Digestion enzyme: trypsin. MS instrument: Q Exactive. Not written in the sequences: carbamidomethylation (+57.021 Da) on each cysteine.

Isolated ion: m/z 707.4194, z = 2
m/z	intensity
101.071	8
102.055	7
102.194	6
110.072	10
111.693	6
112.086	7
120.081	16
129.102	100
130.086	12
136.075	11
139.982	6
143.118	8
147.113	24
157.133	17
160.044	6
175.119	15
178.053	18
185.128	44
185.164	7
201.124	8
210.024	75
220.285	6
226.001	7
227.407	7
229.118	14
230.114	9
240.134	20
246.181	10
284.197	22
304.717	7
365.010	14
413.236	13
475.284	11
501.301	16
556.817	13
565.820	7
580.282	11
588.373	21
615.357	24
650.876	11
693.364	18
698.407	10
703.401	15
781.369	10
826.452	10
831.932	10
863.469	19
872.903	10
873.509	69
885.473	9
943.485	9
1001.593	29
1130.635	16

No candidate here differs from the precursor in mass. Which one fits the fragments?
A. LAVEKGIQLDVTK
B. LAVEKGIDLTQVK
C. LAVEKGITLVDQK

Answer: B (LAVEKGIDLTQVK).

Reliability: 0.99
Explained peaks:
101.071	imm Q
102.055	imm E
129.102	y1-H2O+
130.086	y1-NH3+
147.113	y1+
157.133	a2+
185.128	b2+
201.124	internal VE-CO
229.118	internal VE
230.114	internal TQ
246.181	y2+
284.197	b3+
413.236	b4+
475.284	y4+
501.301	y9++
556.817	y10-H2O++
565.820	y10++
588.373	y5+
615.357	y11++
650.876	y12++
698.407	parent-H2O++
703.401	y6+
826.452	b8+
873.509	y8+
1001.593	y9+
1130.635	y10+